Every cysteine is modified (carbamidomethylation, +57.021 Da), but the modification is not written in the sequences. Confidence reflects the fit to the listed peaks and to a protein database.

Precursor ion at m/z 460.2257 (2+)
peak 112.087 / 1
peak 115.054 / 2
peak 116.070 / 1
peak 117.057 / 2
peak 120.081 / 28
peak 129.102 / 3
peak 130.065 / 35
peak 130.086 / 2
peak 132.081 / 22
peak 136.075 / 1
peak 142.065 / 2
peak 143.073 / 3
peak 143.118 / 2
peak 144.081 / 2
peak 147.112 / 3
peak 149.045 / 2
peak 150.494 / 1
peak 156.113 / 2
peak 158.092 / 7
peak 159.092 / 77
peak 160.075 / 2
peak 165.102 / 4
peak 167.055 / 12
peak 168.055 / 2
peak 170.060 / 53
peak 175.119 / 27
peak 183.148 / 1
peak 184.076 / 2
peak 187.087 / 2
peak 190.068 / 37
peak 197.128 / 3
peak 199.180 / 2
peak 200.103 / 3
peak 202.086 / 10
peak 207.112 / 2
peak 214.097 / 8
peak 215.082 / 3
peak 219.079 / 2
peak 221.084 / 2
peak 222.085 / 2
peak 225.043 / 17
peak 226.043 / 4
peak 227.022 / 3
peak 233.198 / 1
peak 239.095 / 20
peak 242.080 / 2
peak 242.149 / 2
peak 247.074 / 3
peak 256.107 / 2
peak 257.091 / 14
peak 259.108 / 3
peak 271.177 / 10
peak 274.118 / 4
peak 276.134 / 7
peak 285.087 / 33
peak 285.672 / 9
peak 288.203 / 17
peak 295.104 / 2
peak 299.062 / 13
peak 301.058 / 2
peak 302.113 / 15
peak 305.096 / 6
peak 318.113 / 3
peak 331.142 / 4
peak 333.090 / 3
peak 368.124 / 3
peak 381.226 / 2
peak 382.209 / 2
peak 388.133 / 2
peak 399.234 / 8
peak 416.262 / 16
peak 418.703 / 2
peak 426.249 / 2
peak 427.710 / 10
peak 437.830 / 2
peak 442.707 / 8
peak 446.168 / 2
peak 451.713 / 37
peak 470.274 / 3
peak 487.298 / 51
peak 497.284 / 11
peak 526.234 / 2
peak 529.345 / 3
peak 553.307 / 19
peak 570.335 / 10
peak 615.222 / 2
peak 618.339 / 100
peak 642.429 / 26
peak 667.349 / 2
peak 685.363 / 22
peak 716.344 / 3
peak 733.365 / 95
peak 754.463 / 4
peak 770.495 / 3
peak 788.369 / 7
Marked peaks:
  175.119 y1
  288.203 y2
  416.262 y3
  487.298 y4
  618.339 y5
  733.365 y6
  302.113 b2
  158.092 y1-17
  271.177 y2-17
  399.234 y3-17
  470.274 y4-17
  716.344 y6-17
  615.222 b5-17
  274.118 a2
  451.713 p-17(2+)
  200.103 AQ internal
  219.079 DM-28 internal
  242.149 QL internal
  247.074 DM internal
  318.113 DMA internal
  331.142 MAQ internal
  446.168 DMAQ internal
  112.087 imm(R-17)
  159.092 imm(W)
Sequences that fit: {"WDMAQLR": "99%"}
Mods: none; Elemental formula: C40H62N12O11S; Calculated monoisotopic mass: 918.4382 Da; Backbone bonds with an ion: 6 of 6; Protein match: WD repeat-containing protein 55 (WDR55, Q9H6Y2); Location: 322-328; Taxon: Homo sapiens; Observed mass: 918.437 Da; Residues whose order the peaks leave open: none

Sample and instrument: The sample was sourced from Homo sapiens. Ions fragmented via HCD.